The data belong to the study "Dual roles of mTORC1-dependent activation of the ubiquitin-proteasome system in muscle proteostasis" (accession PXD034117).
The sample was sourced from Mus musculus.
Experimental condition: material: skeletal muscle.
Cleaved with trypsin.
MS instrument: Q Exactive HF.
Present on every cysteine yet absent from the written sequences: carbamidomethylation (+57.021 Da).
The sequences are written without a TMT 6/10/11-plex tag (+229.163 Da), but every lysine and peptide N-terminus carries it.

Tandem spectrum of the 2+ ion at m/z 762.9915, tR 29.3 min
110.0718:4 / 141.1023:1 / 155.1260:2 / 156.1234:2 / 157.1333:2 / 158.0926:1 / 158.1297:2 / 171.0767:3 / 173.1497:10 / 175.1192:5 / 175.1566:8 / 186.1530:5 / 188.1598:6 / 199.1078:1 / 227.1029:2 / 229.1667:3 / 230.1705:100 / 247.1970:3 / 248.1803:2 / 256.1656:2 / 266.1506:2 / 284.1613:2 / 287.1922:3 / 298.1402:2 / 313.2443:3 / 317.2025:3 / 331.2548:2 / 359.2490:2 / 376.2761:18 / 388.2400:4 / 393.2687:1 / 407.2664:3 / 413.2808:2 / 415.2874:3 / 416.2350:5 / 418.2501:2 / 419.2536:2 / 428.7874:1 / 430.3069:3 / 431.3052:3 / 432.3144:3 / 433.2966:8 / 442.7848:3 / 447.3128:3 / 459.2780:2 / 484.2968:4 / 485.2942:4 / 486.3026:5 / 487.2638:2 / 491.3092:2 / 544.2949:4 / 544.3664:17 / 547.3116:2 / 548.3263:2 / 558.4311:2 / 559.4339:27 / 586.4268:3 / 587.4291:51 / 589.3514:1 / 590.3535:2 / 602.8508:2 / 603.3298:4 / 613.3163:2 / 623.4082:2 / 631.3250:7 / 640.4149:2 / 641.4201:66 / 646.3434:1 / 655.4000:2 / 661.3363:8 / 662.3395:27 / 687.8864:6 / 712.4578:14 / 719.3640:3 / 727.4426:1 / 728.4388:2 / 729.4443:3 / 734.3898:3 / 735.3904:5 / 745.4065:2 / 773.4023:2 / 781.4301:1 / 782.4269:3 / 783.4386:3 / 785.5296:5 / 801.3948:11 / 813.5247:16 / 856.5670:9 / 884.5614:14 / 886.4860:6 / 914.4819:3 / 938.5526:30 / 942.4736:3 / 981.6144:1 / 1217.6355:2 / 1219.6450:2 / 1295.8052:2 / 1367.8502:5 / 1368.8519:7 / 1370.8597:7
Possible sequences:
#1 KPEAPPAK - secure
Chemical formula: C62[13C]12H124N13[15N]3O17
Calculated monoisotopic mass: 1523.9644 Da
Precursor mass error: +2.7 ppm
Cleavages seen: 6 of 7
Protein match: Titin (Ttn, A2ASS6)
Species: Mus musculus
Assignments:
230.17	cleaved tag
641.42	y4
587.43	b1
938.55	y7
559.43	a1
376.28	y1
544.37	y3
813.52	b3
712.46	y5
884.56	b4
856.57	a4
785.53	a3
447.31	y2
442.78	b4++
491.31	b5++
298.14	internal PEA
266.15	internal APP
227.10	internal PE
623.41	y4-H2O
359.25	y1-NH3
199.11	internal PE-CO
981.61	b5